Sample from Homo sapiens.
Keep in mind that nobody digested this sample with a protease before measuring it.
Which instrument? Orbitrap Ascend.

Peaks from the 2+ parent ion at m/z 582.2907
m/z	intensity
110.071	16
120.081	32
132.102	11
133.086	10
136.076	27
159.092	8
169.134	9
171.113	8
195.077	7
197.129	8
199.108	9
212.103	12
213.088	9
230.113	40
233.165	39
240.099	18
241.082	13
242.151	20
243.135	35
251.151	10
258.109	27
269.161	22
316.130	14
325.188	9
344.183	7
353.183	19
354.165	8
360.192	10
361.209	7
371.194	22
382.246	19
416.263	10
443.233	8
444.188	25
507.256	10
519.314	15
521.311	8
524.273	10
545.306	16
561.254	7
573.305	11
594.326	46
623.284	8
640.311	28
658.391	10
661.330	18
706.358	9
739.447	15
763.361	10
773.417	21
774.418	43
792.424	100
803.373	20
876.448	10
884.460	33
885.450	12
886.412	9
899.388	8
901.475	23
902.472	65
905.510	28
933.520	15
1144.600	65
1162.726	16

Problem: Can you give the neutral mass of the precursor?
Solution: That works out to 1162.567 Da: (m/z − 1.00728) × 2.

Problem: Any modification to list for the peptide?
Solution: No, none.

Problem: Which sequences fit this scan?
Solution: {"WEQPVYTQL": "secure, 99%"}

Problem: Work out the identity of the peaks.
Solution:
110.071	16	?
120.081	32	?
132.102	11	y1
133.086	10	?
136.076	27	imm(Y)
159.092	8	imm(W)
169.134	9	?
171.113	8	?
195.077	7	?
197.129	8	?
199.108	9	?
212.103	12	?
213.088	9	?
230.113	40	?
233.165	39	?
240.099	18	?
241.082	13	?
242.151	20	y2-H2O
243.135	35	y2-NH3
251.151	10	?
258.109	27	?
269.161	22	?
316.130	14	b2
325.188	9	?
344.183	7	y3-NH3
353.183	19	?
354.165	8	?
360.192	10	?
361.209	7	y3
371.194	22	?
382.246	19	?
416.263	10	?
443.233	8	?
444.188	25	b3
507.256	10	?
519.314	15	?
521.311	8	?
524.273	10	y4
545.306	16	?
561.254	7	?
573.305	11	?
594.326	46	?
623.284	8	b5-NH3
640.311	28	b5
658.391	10	?
661.330	18	?
706.358	9	?
739.447	15	?
763.361	10	?
773.417	21	?
774.418	43	?
792.424	100	?
803.373	20	b6
876.448	10	?
884.460	33	?
885.450	12	?
886.412	9	b7-H2O
899.388	8	?
901.475	23	?
902.472	65	?
905.510	28	?
933.520	15	?
1144.600	65	?
1162.726	16	?
Probable second peptide in the scan: FLQDLEQRL, 2+, precursor 581.32. Ions: y3 416.263, y4 545.306, y5 658.391, y6 773.417, y7 901.475